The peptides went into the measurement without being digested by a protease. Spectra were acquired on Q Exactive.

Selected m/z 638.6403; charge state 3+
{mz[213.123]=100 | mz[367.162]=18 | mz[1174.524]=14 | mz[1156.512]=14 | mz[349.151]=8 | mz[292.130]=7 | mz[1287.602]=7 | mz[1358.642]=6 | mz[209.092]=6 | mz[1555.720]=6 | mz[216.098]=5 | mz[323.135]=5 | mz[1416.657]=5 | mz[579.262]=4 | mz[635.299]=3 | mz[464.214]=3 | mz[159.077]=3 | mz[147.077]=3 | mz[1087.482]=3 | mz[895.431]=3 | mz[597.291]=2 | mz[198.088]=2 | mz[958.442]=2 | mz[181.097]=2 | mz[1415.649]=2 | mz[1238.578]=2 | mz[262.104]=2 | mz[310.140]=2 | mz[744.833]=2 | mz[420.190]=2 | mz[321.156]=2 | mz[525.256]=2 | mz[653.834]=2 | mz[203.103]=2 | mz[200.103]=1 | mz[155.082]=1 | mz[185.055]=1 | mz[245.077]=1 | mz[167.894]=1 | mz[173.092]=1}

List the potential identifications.
[Gln->pyro-Glu]-QPTGPPPYHESLAGASQPP
Posterior probability: 99%

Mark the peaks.
y_2 +PP at 213.123; b_2 +[Gln->pyro-Glu]-QP at 209.092; b_3 +T at 310.140; b_4 +G at 367.162; b_5 +P at 464.214; b_9 at 958.442; b_10 +E at 1087.482; b_11 +S at 1174.524; b_12 +L at 1287.602; b_13 +A at 1358.642; b_14 +G at 1415.649; y_12-H2O at 1238.578; b_3-H2O at 292.130; b_4-H2O at 349.151; b_11-H2O at 1156.512; b_12-H2O^2 at 635.299; b_16-H2O at 1555.720; a_2 at 181.097; int(GP) at 155.082; int(TG) at 159.077; int(SQ-H2O) at 198.088; int(AGA) at 200.103; int(SQ) at 216.098